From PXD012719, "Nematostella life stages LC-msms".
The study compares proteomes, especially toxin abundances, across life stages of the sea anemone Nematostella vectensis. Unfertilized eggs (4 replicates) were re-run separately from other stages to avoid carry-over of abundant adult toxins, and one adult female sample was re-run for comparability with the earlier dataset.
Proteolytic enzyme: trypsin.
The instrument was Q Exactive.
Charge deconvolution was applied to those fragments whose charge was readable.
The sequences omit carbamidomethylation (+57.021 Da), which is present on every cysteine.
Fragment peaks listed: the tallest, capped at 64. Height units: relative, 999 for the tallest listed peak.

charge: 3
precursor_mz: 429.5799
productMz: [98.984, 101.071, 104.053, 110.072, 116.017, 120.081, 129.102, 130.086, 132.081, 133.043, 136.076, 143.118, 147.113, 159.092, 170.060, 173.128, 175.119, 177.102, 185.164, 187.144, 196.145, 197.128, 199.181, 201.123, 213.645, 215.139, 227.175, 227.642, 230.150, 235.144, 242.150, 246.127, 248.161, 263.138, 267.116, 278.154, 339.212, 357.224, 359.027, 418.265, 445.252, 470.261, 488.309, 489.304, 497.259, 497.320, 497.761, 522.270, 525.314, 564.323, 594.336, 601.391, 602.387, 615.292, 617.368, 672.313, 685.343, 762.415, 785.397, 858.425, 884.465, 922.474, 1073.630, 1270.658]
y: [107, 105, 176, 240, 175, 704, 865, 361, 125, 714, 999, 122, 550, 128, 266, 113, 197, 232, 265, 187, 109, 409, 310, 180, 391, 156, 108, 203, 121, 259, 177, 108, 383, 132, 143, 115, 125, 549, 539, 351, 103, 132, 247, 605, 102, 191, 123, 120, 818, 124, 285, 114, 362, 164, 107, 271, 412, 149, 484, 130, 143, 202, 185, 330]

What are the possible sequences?
RLSPACLAGITK
Assignment confidence: confident
Alternatives: nothing close

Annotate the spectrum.
147.11: y1, 248.16: y2, 418.27: y4, 489.30: y5, 602.39: y6, 762.42: y7, 357.22: b3, 227.64: b4^2+, 525.31: b5, 685.34: b6, 129.10: y1-H2O, 130.09: y1-NH3, 230.15: y2-H2O, 201.12: y4-NH3^2+, 339.21: b3-H2O, 497.32: a5, 242.15: int. LAG, 133.04: immonium C(cam)

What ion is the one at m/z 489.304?
m/z 489.304 is labelled y5, which refers to the last 5 residues (AGITK), charge 1+.

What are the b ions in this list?
b3, b4, b5 and b6.